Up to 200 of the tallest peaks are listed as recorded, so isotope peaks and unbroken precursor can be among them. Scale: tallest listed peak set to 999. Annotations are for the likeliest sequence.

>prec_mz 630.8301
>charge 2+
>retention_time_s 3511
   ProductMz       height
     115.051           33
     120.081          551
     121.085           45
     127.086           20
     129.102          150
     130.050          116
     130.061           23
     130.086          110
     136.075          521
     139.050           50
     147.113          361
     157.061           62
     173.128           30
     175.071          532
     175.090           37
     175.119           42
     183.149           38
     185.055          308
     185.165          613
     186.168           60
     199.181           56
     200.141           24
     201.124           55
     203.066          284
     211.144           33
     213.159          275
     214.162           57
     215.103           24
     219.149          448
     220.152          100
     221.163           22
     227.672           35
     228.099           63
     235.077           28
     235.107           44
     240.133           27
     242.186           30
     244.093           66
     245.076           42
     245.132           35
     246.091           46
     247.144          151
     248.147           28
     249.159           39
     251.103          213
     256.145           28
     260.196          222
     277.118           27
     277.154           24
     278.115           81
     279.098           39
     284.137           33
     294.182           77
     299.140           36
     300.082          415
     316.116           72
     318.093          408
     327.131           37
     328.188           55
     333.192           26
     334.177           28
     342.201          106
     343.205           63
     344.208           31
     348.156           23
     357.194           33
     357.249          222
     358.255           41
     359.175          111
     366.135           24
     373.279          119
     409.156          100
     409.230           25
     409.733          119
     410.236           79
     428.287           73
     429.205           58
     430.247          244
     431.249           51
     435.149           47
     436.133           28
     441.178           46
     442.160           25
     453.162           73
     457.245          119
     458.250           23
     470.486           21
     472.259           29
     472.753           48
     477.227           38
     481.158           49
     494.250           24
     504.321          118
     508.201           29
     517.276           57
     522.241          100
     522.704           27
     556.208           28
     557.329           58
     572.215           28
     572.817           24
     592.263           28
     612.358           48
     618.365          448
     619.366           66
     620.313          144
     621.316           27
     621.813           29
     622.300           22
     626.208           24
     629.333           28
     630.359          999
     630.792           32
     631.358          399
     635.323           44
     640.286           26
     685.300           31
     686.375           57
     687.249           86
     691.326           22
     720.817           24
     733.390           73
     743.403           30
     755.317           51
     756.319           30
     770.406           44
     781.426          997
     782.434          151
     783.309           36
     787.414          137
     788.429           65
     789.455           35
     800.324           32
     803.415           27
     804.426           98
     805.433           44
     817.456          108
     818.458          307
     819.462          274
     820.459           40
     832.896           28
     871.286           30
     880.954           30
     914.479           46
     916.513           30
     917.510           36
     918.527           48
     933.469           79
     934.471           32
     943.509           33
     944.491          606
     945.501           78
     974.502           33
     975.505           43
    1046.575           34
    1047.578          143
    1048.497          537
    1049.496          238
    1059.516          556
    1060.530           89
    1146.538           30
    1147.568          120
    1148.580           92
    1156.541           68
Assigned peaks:
147.11: y1 +K
294.18: y2 +F
457.25: y3 +Y
620.31: y4 +Y
733.39: y5 +I
933.47: y7 +EA
1048.50: y8 +D
1147.57: y9 +V
213.16: b2 +IV
328.19: b3 +D
804.43: b7
129.10: y1-18
130.09: y1-17
277.15: y2-17
787.41: y6-17
185.17: a2
621.81: parent-18^2
316.12: internal DEA
120.08: imm(F)
136.08: imm(Y)
121.09: imm(F) 13C
186.17: a2 13C
214.16: b2 13C
458.25: y3 13C
621.32: y4 13C
805.43: b7 13C
934.47: y7 13C
1049.50: y8 13C
1148.58: y9 13C
Possible peptides:
1. IVDEAIYYFK (confidence 99%)
Chemical formula: C62H89N11O17 | Mass error: +1.5 ppm | Intensity explained: 26% | Bonds covered: 8 of 9 | Protein match: Actin-related protein 2/3 complex subunit 3 (ARPC3, O15145) | Position in protein: 41-50 | Peptide ends: one end was not made by the enzyme

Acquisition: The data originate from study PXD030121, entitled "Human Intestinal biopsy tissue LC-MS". Species: Homo sapiens. Sample conditions: material: colon biopsy tissue; clinical group: severe ulcerative colitis; treatment: none (no infliximab history). The proteins underwent trypsin digestion. The instrument was Orbitrap Exploris 480, and the fragmentation method was HCD.